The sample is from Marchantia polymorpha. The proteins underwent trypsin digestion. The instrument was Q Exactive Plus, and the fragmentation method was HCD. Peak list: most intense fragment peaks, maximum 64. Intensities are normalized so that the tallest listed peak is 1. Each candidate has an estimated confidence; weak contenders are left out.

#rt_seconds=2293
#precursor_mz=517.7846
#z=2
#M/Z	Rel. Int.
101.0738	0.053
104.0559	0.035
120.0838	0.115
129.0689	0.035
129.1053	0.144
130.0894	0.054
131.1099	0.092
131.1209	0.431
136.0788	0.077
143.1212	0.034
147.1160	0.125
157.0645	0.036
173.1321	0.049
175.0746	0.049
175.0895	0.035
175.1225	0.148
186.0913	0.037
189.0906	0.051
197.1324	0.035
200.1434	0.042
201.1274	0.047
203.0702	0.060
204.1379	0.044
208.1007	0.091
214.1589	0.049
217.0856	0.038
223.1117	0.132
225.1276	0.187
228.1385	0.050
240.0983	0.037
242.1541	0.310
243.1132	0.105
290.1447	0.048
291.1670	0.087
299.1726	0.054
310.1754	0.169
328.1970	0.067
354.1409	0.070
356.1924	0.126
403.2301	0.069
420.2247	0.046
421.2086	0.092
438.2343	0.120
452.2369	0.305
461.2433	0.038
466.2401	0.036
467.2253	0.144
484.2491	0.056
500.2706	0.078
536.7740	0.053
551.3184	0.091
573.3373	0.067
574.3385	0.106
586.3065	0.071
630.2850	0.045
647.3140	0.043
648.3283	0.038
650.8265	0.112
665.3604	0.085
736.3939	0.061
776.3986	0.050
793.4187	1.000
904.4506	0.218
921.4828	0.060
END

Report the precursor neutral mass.
With 1.00728 as the proton mass, (m/z − 1.00728) × 2 = 1033.555 Da.

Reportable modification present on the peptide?
None to report.

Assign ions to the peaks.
{"299.17": "b3", "310.18": "y2", "356.19": "int NLQ", "420.22": "y3-H2O", "421.21": "y3-NH3", "438.23": "y3", "461.24": "y8²⁺", "466.24": "b5-H2O", "467.23": "b5-NH3", "484.25": "b5", "551.32": "y4", "648.33": "y5-NH3", "665.36": "y5", "736.39": "y6", "776.40": "y7-NH3", "793.42": "y7", "904.45": "y8-NH3", "921.48": "y8"}

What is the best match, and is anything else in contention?
LQGANLQYK (prob. 99%)

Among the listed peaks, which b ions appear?
b3 and b5.

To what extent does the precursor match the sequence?
Theoretical m/z 517.7851; mass error -1.0 ppm.

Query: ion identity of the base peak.
m/z 793.4187 = y7; the last 7 residues (GANLQYK), charge 1+.